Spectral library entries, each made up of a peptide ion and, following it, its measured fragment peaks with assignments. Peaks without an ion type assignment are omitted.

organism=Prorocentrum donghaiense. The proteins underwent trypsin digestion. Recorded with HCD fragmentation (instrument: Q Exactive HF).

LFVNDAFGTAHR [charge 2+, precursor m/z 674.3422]
(110.071,12) <H immonium>
(120.081,91) <F immonium>
(158.092,5) <y1-NH3>
(175.119,38) <y1>
(214.118,9) <int VN>
(219.149,17) <int FV-CO>
(230.076,6) <int ND>
(233.164,100) <a2>
(247.144,9) <int FV>
(261.159,87) <b2>
(301.116,9) <int NDA>
(312.177,9) <y2>
(329.146,10) <int VND>
(360.227,5) <b3>
(383.213,8) <y3>
(484.261,5) <y4>
(541.283,38) <y5>
(688.351,39) <y6>
(759.390,42) <y7>
(857.394,4) <y8-NH3>
(874.415,23) <y8>
(971.438,8) <y9-NH3>
(988.459,52) <y9>
(1070.496,6) <y10-NH3>
(1087.526,33) <y10>
Estimated confidence: 0.99